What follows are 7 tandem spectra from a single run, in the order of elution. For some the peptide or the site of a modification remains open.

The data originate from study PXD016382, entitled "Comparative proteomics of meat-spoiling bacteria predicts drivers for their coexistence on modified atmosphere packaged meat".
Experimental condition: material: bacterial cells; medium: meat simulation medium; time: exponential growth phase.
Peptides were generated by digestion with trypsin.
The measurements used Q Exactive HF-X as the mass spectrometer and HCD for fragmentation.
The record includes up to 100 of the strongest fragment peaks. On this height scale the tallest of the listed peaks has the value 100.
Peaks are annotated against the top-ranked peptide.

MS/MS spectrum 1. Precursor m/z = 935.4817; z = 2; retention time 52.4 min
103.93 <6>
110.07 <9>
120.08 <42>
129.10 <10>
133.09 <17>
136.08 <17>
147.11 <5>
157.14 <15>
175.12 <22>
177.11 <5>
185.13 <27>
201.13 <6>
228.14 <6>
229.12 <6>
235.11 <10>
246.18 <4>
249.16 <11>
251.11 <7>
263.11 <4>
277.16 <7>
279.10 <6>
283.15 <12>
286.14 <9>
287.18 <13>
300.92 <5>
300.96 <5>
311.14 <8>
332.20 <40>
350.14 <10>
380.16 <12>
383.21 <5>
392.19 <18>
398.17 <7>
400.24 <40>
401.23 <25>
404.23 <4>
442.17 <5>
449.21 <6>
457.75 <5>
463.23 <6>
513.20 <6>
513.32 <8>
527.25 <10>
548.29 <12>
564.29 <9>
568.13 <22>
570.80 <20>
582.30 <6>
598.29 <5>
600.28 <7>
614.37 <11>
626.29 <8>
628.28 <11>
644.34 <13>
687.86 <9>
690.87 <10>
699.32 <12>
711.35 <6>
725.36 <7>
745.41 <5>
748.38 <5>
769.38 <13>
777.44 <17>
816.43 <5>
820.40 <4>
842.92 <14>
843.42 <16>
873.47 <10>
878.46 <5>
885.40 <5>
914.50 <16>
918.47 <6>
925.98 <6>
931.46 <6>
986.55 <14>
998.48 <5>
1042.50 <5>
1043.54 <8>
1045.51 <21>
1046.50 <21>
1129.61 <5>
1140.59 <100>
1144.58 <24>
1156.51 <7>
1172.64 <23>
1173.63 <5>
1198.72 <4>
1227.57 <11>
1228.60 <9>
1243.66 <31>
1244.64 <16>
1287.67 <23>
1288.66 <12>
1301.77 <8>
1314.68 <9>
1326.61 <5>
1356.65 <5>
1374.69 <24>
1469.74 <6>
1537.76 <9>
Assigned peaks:
175.12	y1 +R
400.24	y3 +PQ
513.32	y4 +L
614.37	y5 +T
777.44	y6 +Y
914.50	y7 +H
457.75	y7 2+
1043.54	y8 +E
1140.59	y9 +P
570.80	y9 2+
1287.67	y10 +F
644.34	y10 2+
1374.69	y11 +S
687.86	y11 2+
1537.76	y12 +Y
769.38	y12 2+
842.92	y13 2+ +F
185.13	b2 +AL
332.20	b3 +F
582.30	b5 +YS
1356.65	b11
1469.74	b12 +L
383.21	y3-NH3
564.29	b5-H2O
711.35	b6-H2O
157.14	a2
925.98	prec-H2O 2+
235.11	int SF
251.11	int YS
283.15	int FY-CO
311.14	int FY
628.28	int PEHYT
110.07	H immonium
120.08	F immonium
136.08	Y immonium
843.42	y13 2+ iso1
Sequence: ALFYSFPEHYTLPQR at M+1
Match confidence: 0.99
Modifications: none | Formula: C90H125N21O23 | Protein's organism: Carnobacterium divergens | Order taken from the database: A1-L2, P13-Q14

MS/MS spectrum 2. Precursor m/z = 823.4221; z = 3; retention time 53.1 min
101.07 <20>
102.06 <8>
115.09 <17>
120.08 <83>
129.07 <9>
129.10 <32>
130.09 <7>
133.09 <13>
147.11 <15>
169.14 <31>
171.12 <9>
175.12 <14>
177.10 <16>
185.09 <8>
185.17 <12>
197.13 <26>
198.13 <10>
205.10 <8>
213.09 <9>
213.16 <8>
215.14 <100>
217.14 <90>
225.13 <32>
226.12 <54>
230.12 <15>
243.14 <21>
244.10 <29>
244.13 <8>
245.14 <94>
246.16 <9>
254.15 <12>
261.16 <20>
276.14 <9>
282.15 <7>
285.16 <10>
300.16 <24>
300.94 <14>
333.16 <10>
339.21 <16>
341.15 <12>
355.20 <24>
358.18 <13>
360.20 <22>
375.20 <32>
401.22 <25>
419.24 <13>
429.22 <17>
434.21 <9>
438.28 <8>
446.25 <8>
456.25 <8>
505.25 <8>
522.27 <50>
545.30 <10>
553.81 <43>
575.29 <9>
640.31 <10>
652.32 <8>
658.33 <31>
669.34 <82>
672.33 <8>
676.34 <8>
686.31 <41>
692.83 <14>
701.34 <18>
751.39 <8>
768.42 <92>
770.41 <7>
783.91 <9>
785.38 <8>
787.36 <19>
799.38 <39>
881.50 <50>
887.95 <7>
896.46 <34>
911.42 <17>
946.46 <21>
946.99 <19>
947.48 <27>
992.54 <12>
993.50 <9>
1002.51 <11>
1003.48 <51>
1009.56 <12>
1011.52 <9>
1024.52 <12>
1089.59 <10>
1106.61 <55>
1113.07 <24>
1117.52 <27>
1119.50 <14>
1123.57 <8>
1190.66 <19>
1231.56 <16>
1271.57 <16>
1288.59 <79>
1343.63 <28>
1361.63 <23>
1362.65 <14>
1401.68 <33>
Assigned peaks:
147.11	y1 +K
261.16	y2 +N
375.20	y3 +N
522.27	y4 +F
669.34	y5 +F
768.42	y6 +V
881.50	y7 +I
1009.56	y8 +Q
1106.61	y9 +P
553.81	y9 2+
896.46	y15 2+
946.99	y16 2+ +T
1113.07	y19 2+ +GFQ
243.14	b2 +EL
300.16	b3 +G
575.29	b5 +FQ
676.34	b6 +T
1361.63	b12
129.10	y1-H2O
130.09	y1-NH3
244.13	y2-NH3
358.18	y3-NH3
505.25	y4-NH3
652.32	y5-NH3
751.39	y6-NH3
992.54	y8-NH3
1089.59	y9-NH3
545.30	y9-NH3 2+
887.95	y15-NH3 2+
1002.51	y17-NH3 2+
225.13	b2-H2O
282.15	b3-H2O
429.22	b4-H2O
658.33	b6-H2O
1343.63	b12-H2O
102.06	a1
215.14	a2
171.12	int LG
177.10	int GF-CO
185.09	int DP-CO
185.17	int IV-CO
198.13	int PQ-CO
205.10	int GF
213.09	int DP
213.16	int IV
226.12	int PQ
230.12	int QT
276.14	int FQ
333.16	int GFQ
339.21	int PQI
341.15	int DPQ
355.20	int PEK
434.21	int GFQT
438.28	int PQIV
446.25	int LGFQ
686.31	int PEKSED
101.07	Q immonium
120.08	F immonium
Sequence: ELGFQTPEKSEDPQIVFFNNK at M+1
Match confidence: 0.99
Modifications: none | Formula: C112H167N27O36 | Order taken from the database: E1-L2, F4-Q5, P7-D12

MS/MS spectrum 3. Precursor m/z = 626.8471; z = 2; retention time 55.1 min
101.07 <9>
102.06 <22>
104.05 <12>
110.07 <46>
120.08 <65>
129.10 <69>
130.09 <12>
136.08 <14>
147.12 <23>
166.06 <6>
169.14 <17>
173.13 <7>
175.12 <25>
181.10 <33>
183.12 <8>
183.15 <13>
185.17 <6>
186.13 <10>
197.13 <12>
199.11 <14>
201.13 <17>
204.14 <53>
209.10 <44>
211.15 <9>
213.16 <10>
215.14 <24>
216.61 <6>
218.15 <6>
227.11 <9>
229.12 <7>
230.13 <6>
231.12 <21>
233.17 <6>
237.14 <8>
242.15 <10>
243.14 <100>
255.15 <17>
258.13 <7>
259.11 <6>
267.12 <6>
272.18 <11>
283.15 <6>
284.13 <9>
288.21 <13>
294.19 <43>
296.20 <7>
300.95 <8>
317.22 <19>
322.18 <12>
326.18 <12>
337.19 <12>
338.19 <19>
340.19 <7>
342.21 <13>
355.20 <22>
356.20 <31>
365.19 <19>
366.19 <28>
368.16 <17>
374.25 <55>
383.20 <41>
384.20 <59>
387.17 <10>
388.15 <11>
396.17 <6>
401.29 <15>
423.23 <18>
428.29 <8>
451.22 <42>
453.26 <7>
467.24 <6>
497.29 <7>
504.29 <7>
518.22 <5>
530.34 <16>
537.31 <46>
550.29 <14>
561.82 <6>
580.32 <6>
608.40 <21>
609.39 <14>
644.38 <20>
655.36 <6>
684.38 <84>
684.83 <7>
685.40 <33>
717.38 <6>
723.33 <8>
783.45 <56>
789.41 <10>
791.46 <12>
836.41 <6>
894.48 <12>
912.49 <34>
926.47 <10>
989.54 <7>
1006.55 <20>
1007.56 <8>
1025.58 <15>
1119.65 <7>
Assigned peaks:
147.12	y1 +K
204.14	y2 +G
317.22	y3 +L
374.25	y4 +G
537.31	y5 +Y
684.38	y6 +F
783.45	y7 +V
912.49	y8 +E
1025.58	y9 +L
561.82	y10 2+ +P
227.11	b2 +EP
340.19	b3 +L
129.10	y1-H2O
130.09	y1-NH3
186.13	y2-H2O
894.48	y8-H2O
1007.56	y9-H2O
504.29	y9-H2O 2+
209.10	b2-H2O
322.18	b3-H2O
451.22	b4-H2O
550.29	b5-H2O
102.06	a1
199.11	a2
342.21	int LEV
368.16	int FYG
120.08	F immonium
136.08	Y immonium
Sequence: EPLEVFYGLGK at M+1
Match confidence: 0.99
Modifications: none | Formula: C60H90N12O17 | Order taken from the database: none

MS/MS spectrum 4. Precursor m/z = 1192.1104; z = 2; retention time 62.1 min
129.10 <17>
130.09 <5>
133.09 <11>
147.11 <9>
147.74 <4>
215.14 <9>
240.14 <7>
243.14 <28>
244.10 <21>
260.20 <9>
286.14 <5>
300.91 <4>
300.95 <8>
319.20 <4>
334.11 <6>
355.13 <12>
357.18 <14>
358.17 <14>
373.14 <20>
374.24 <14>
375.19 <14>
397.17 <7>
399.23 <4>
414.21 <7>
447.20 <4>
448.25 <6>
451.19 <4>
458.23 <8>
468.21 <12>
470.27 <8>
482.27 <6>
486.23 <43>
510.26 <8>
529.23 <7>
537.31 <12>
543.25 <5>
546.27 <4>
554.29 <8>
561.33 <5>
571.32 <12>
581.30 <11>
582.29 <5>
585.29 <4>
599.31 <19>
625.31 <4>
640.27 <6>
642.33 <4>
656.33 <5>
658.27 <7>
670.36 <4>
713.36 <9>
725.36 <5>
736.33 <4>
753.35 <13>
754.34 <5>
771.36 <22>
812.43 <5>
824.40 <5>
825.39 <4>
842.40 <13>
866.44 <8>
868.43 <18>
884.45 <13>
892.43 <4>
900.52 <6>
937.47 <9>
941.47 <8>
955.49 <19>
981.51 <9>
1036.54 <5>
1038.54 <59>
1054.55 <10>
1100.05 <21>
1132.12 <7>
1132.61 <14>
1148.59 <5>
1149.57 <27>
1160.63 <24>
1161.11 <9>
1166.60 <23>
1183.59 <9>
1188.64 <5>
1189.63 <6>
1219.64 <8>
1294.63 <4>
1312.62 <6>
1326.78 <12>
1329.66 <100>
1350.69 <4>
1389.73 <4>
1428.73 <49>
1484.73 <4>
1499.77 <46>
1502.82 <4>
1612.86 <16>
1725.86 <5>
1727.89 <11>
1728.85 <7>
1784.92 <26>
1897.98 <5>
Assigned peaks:
147.11	y1 +K
260.20	y2 +L
374.24	y3 +N
537.31	y4 +Y
868.43	y7 +D(-h2o)SF
981.51	y8 +L
1038.54	y9 +G
1166.60	y10 +Q
1329.66	y11 +Y
1428.73	y12 +V
1499.77	y13 +A
1612.86	y14 +L
1727.89	y15 +D
1784.92	y16 +G
1897.98	y17 +L
243.14	b2 +IE
358.17	b3 +D
486.23	b4 +Q
599.31	b5 +L
656.33	b6 +G
771.36	b7 +D
884.45	b8 +L
955.49	b9 +A
1054.55	b10 +V
129.10	y1-H2O
130.09	y1-NH3
1148.59	y10-H2O
1149.57	y10-NH3
468.21	b4-H2O
581.30	b5-H2O
753.35	b7-H2O
754.34	b7-NH3
866.44	b8-H2O
937.47	b9-H2O
1036.54	b10-H2O
215.14	a2
458.23	a4
571.32	a5
1183.59	prec-NH3 2+
244.10	int DQ
286.14	int LGD
355.13	int EDQ-H2O
357.18	int DQL
373.14	int EDQ
399.23	int LGDL
414.21	int DQLG
Sequence: IEDQLGDLAVYQGLD(-h2o)SFYNLK
Match confidence: 0.55
Close rivals: IEDQLGDLAVYQGLDS(-h2o)FYNLK, 0.35
Protein's organism: Carnobacterium divergens

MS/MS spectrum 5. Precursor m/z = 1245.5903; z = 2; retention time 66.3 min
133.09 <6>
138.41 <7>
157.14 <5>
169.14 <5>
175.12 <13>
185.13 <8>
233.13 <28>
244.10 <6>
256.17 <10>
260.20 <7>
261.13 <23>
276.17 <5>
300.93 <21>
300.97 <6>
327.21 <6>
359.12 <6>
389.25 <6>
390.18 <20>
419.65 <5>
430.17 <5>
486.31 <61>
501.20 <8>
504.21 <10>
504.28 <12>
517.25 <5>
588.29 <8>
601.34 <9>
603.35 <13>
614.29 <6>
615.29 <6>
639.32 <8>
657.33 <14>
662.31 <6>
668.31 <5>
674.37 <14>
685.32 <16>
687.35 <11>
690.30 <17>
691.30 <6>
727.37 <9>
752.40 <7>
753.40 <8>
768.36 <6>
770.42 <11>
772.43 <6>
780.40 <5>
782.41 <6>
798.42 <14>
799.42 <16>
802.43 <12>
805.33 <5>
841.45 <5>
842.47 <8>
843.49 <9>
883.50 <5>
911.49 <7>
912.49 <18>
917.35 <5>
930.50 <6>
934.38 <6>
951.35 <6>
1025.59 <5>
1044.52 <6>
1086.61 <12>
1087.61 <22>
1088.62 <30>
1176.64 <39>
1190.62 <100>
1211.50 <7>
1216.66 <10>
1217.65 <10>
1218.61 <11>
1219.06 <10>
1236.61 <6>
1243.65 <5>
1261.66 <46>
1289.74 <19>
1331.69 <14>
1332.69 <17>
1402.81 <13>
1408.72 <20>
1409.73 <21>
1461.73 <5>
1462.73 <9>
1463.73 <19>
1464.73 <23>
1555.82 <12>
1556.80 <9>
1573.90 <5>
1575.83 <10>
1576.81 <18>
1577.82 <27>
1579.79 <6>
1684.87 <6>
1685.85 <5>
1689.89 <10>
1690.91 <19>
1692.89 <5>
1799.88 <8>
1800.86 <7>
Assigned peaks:
260.20	y2 +LK
389.25	y3 +E
504.28	y4 +D
603.35	y5 +V
674.37	y6 +A
802.43	y7 +Q
930.50	y8 +Q
1190.62	y10 +PY
1261.66	y11 +A
1408.72	y12 +F
1555.82	y13 +F
1684.87	y14 +E
1799.88	y15 +D
261.13	b2 +M(ox)I
390.18	b3 +E
504.21	b4 +N
690.30	b5 +W
805.33	b6 +D
934.38	b7 +E
912.49	y8-H2O
1243.65	y11-H2O
917.35	b7-NH3
1211.50	b9-NH3
233.13	a2
662.31	a5
517.25	int PYQQ
588.29	int PYQQA
1409.73	y12 iso1
Sequence: M(ox)IENWDEFFAPYQQAVDELK at M+1
Match confidence: 0.99
Modifications: oxidation on M1 | Formula: C114H161N25O36S | Order taken from the database: M1-I2, P11-Y12, L19-K20

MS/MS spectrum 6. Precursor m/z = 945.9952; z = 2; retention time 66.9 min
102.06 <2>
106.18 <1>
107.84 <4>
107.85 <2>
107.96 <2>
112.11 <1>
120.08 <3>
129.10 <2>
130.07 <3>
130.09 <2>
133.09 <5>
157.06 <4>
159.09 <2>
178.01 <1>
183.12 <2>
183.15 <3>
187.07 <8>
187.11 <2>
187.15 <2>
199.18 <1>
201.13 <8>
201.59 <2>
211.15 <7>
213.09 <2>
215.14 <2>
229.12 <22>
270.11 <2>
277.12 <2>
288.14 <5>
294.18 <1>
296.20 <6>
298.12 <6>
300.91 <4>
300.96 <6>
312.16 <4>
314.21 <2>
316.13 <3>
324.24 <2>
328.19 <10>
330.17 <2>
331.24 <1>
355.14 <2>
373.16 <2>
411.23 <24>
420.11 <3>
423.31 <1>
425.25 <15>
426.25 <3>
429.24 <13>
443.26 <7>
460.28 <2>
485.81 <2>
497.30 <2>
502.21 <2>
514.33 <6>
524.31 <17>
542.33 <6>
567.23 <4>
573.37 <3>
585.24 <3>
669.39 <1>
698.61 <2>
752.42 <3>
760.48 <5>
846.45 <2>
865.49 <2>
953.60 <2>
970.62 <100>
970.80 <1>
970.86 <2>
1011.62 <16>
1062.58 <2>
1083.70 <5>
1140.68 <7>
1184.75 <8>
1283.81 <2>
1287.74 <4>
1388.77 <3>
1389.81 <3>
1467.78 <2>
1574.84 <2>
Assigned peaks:
331.24	y3 +AIK
460.28	y4 +E
573.37	y5 +I
1011.62	y9
1140.68	y10 +E
1287.74	y11 +F
1388.77	y12 +T
1574.84	y14 +GE
316.13	b2 +EW
373.16	b3 +G
502.21	b4 +E
129.10	y1-H2O
130.09	y1-NH3
314.21	y3-NH3
443.26	y4-NH3
497.30	y9-H2O 2+
298.12	b2-H2O
355.14	b3-H2O
585.24	b5-H2O
102.06	a1
288.14	a2
120.08	F immonium
159.09	W immonium
Sequence: EWGETFEPIEVIEAIK at M+1
Match confidence: 0.99
Modifications: none | Formula: C88H132N18O28 | Protein's organism: Carnobacterium divergens | Order taken from the database: E1-W2, P8-V11, A14-K16

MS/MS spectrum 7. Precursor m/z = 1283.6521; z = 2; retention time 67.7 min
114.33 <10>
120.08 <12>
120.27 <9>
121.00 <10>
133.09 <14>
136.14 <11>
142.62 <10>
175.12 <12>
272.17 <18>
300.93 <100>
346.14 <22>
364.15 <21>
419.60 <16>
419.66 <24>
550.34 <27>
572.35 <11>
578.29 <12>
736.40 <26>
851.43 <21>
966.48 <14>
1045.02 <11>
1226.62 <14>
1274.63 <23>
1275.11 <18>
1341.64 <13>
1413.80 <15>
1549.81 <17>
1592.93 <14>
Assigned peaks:
175.12	y1 +R
550.34	y4 +VLY
736.40	y6 +AD
851.43	y7 +D
1226.62	y10 +FLD
1341.64	y11 +D
1045.02	y19 2+
364.15	b3 +DTF
578.29	b5 +IT
346.14	b3-H2O
1274.63	prec-NH3 2+
120.08	F immonium
Sequence: DTFITGGTGVFKDFLDDADVLYR at M+1
Match confidence: 0.90
Modifications: none | Formula: C117H173N27O38 | Protein's organism: Carnobacterium divergens | Order taken from the database: D1-F3, G6-K12, F14-D16, A18-D19, V20-Y22